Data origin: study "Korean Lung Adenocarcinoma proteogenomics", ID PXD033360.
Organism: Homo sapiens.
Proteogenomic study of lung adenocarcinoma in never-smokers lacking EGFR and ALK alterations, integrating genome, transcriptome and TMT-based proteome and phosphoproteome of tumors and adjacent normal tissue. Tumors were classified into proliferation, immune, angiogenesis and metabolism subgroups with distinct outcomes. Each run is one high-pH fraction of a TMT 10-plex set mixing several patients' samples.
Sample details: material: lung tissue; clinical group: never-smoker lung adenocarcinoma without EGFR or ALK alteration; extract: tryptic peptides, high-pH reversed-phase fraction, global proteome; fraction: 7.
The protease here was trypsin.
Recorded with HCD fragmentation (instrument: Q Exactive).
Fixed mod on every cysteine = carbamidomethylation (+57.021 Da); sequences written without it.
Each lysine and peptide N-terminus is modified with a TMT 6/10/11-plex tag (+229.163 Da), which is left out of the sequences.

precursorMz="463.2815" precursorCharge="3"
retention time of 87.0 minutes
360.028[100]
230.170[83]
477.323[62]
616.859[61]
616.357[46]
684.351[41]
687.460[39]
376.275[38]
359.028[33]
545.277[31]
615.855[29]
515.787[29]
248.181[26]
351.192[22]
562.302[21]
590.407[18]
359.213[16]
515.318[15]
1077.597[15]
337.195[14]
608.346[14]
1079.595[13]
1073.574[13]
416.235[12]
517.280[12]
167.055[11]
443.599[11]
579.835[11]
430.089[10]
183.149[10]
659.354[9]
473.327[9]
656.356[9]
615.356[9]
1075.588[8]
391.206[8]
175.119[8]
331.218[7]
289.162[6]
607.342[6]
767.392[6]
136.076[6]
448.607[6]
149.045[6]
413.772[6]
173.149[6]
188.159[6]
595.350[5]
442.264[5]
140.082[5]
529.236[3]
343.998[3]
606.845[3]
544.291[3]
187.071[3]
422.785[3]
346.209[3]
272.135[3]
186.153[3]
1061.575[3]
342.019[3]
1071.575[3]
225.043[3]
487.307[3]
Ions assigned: [(230.170, "cleaved tag"), (331.218, "a1"), (351.192, "b4++"), (359.213, "b1"), (376.275, "y1"), (391.206, "b5-NH3++"), (413.772, "y5-NH3++"), (416.235, "b2"), (477.323, "y2"), (515.318, "y7++"), (517.280, "a3"), (545.277, "b3"), (590.407, "y3"), (684.351, "b4-NH3"), (687.460, "y4")]
Best candidate: EGERPLTK
Conf.: near certain, 99%
Also possible: none close
Modified residues: only the fixed ones
Formula: C55[13C]8H108N14[15N]2O18
Precursor error: -0.7 ppm
Bond coverage: 7 of 7
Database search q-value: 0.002
From protein: Endoplasmic reticulum chaperone BiP (HSPA5, P11021)
Location: 467-474
Cleavage: one end was not made by the enzyme
Residues whose order the peaks leave open: none